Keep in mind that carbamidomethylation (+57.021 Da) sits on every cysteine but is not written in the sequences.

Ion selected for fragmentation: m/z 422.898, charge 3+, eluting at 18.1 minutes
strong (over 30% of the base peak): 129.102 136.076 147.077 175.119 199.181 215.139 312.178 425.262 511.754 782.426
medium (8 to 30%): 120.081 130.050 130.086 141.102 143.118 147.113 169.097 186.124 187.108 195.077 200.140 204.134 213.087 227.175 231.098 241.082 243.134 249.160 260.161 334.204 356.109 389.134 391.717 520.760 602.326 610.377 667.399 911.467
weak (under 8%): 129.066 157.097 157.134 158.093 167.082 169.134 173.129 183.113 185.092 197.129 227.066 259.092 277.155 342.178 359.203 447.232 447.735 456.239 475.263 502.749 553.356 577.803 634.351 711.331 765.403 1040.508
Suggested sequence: LIEEDGGKIHR, near certain
Modified residues: none; Calculated mass: 1265.6728 Da; Intensity explained: 54%; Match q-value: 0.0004; Precursor neutral mass: 1265.672 Da
Interpreted peaks: 158.093 = y1-NH3, 175.119 = y1, 186.124 = GK internal, 199.181 = a2, 215.139 = IE-CO internal, 227.175 = b2, 231.098 = EE-CO internal, 241.082 = EE-H2O internal, 243.134 = IE internal, 259.092 = EE internal, 312.178 = y2, 334.204 = y6²⁺, 391.717 = y7²⁺, 425.262 = y3, 447.232 = y8-H2O²⁺, 456.239 = y8²⁺, 511.754 = y9-H2O²⁺, 520.760 = y9²⁺, 553.356 = y4, 610.377 = y5, 667.399 = y6, 765.403 = y7-NH3, 782.426 = y7, 911.467 = y8, 1040.508 = y9

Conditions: Proteolytic enzyme: trypsin. Instrument: Orbitrap Fusion Lumos; fragmentation: HCD.